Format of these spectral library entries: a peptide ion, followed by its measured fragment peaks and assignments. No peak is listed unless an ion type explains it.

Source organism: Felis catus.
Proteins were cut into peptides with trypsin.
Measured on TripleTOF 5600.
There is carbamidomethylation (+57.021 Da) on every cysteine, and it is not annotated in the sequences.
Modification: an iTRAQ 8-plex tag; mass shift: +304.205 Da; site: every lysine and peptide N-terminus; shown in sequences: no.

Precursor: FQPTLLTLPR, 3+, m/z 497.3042
| 158.090 | 0.148 | <y1-NH3>
| 175.118 | 0.362 | <y1>
| 181.098 | 0.273 | <int. PT-H2O>
| 187.144 | 0.155 | <int. TL-CO>
| 199.105 | 0.131 | <int. PT>
| 215.139 | 0.124 | <int. TL>
| 255.146 | 0.737 | <y2-NH3>
| 272.172 | 0.273 | <y2>
| 305.213 | 0.281 | <tag ion>
| 328.224 | 0.116 | <int. TLL>
| 385.250 | 0.116 | <y3>
| 424.288 | 0.148 | <a1>
| 452.279 | 1.000 | <b1>
| 486.310 | 0.172 | <y4>
| 552.343 | 0.139 | <a2>
| 580.339 | 0.321 | <b2>
| 599.386 | 0.565 | <y5>
| 712.481 | 0.337 | <y6>
| 813.514 | 0.201 | <y7>
| 892.554 | 0.171 | <y8-H2O>
| 910.560 | 0.203 | <y8>
Posterior probability: 0.99

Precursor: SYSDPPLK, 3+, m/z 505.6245
| 136.077 | 0.374 | <imm. Y>
| 331.228 | 0.280 | <y3^2>
| 392.242 | 0.351 | <b1>
| 564.403 | 0.697 | <y2>
| 624.322 | 0.569 | <b3-H2O>
| 661.462 | 0.533 | <y3>
| 739.362 | 0.257 | <b4-H2O>
| 757.355 | 1.000 | <b4>
Posterior probability: 0.95